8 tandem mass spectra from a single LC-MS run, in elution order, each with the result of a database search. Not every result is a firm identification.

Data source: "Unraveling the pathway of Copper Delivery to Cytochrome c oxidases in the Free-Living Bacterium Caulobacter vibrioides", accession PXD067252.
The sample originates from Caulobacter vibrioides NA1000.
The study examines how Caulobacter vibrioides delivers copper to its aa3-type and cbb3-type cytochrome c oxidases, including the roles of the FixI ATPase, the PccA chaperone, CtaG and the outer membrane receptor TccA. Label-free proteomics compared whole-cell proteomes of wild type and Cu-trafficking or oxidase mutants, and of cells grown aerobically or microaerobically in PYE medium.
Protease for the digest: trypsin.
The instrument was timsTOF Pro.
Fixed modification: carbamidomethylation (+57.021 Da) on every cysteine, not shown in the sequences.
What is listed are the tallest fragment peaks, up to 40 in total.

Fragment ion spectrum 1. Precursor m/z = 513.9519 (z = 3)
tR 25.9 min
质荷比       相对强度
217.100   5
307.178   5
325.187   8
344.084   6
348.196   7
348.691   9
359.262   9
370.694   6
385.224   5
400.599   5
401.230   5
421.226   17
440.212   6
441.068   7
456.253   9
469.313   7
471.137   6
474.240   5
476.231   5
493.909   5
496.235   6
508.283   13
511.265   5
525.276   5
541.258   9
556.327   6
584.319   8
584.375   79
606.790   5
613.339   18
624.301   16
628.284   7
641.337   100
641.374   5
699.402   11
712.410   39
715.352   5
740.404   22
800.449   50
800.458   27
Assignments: 359.262: y3 +VLK, 584.375: y5 +PQ, 699.402: y6 +D, 800.449: y7 +T, 456.253: b4, 584.319: b5 +Q, 641.337: b6 +G, 740.404: b7 +V, 421.226: b8²⁺ +T, 469.313: y4-H2O, 624.301: b6-NH3, 613.339: a6, 712.410: a7, 508.283: prec-NH3³⁺, 325.187: int PQV, 440.212: int DPQV
Peptide: ALRDQGVTDPQVLK (prob. 0.99)

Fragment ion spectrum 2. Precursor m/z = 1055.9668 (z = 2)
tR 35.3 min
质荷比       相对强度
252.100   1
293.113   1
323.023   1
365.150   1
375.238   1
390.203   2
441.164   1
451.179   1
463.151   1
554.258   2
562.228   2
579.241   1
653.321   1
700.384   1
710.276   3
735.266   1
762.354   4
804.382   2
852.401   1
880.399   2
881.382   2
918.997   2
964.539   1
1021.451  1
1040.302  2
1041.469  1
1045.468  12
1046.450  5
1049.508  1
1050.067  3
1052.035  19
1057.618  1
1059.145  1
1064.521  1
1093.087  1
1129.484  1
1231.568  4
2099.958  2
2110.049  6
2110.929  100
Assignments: 554.258: y4, 762.354: y6 +AH, 1045.468: y9 +PGE, 1231.568: y10 +W, 451.179: b4, 579.241: b5 +Q, 710.276: b6 +M, 880.399: b8 +GL, 2110.929: prec
Peptide: AEYSQMGLWPGEAHYTDR (prob. 0.90)

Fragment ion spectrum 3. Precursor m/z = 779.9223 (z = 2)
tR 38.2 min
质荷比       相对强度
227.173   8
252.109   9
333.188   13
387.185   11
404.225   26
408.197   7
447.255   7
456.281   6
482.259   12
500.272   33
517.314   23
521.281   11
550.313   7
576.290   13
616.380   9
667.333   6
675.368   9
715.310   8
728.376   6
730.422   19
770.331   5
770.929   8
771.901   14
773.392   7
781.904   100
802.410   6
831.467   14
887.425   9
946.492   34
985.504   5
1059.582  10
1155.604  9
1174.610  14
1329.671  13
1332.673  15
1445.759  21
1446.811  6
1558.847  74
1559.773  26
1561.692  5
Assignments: 333.188: y3 +TGR, 404.225: y4 +A, 517.314: y5 +L, 616.380: y6 +V, 730.422: y7 +N, 831.467: y8 +T, 946.492: y9 +D, 1059.582: y10 +I, 1174.610: y11 +D, 1332.673: y13 +GT, 1445.759: y14 +L, 227.173: b2 +IL, 500.272: b5 +GTD, 728.376: b7 +ID, 1155.604: b11, 521.281: y10-H2O²⁺, 482.259: b5-H2O, 770.929: prec-H2O²⁺, 1558.847: prec, 387.185: int LGTD
Peptide: ILGTDIDTNVLATGR (prob. 0.99)

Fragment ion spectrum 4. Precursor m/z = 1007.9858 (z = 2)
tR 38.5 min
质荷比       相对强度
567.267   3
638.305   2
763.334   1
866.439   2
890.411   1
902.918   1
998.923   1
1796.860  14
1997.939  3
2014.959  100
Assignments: 1796.860: y16, 567.267: b5, 638.305: b6 +A, 890.411: y16-NH3²⁺, 2014.959: prec
Peptide: FAPNHADLDAVNAEDFLR (prob. 0.60)

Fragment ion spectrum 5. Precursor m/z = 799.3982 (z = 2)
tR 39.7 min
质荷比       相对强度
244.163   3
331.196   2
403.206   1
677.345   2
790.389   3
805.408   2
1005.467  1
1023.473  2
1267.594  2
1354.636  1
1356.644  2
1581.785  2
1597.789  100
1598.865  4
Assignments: 244.163: y2 +PK, 331.196: y3 +S, 677.345: b5, 805.408: b6 +Q, 403.206: b6²⁺, 1023.473: b8 +MS, 1267.594: b10 +ML, 1354.636: b11 +S, 1005.467: b8-H2O, 790.389: prec-H2O²⁺, 1597.789: prec
Peptide: RMEIFQMSMLSPK (prob. 0.90)

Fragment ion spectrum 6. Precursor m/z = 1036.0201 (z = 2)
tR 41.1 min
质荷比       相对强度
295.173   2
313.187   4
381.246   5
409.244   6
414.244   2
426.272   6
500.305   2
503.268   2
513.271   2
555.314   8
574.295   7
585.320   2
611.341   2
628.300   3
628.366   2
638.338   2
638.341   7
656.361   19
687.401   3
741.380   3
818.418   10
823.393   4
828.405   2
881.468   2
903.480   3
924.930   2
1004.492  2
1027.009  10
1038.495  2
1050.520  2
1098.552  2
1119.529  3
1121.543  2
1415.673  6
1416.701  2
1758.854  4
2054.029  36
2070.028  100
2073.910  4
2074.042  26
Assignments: 574.295: y5, 818.418: y7 +MI, 1004.492: y8 +W, 1119.529: y9 +D, 1415.673: y12 +PQA, 823.393: y14²⁺ +ET, 1758.854: y15 +I, 313.187: b3 +QLA, 426.272: b4 +I, 555.314: b5 +E, 656.361: b6 +T, 881.468: b8 +PQ, 295.173: b3-H2O, 409.244: b4-NH3, 638.341: b6-H2O, 1050.520: b10-NH3, 628.366: a6, 1027.009: prec-H2O²⁺
Peptide: QLAIETPQADWMIAEQAR (prob. 0.99)

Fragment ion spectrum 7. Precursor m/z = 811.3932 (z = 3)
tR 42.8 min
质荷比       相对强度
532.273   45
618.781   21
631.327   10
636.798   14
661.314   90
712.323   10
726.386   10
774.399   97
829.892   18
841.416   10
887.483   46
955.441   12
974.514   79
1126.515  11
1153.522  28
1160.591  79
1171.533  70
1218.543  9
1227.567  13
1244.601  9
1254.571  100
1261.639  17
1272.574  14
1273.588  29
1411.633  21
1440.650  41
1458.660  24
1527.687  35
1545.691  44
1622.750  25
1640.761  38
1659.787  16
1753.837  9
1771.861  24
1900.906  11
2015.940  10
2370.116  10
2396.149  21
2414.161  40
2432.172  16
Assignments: 532.273: y4, 661.314: y5 +E, 774.399: y6 +I, 887.483: y7 +L, 974.514: y8 +S, 1160.591: y9 +W, 1261.639: y10 +T, 631.327: y10²⁺, 726.386: b7, 841.416: b8 +D, 1171.533: b11 +DNT, 1272.574: b12 +T, 636.798: b12²⁺, 1458.660: b13 +W, 1545.691: b14 +S, 829.892: b15²⁺ +L, 1771.861: b16 +I, 1900.906: b17 +E, 2015.940: b18 +D, 1153.522: b11-H2O, 1254.571: b12-H2O, 1440.650: b13-H2O, 1527.687: b14-H2O, 1640.761: b15-H2O, 1753.837: b16-H2O, 2432.172: prec
Peptide: SRPNASLDDNTTWSLIEDIER (prob. 0.99)

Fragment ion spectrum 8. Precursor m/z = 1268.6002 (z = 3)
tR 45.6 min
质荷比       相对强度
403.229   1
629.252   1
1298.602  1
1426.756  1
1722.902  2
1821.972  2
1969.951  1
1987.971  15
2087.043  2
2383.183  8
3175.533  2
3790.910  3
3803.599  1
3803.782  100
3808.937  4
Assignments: 403.229: y3 +EVR, 3175.533: y28, 629.252: b7, 1298.602: b14, 3803.782: prec
Peptide: GDIDGGNPTGPGFIPFQSDTQDGIKDLDQWTQEVR (prob. 0.60)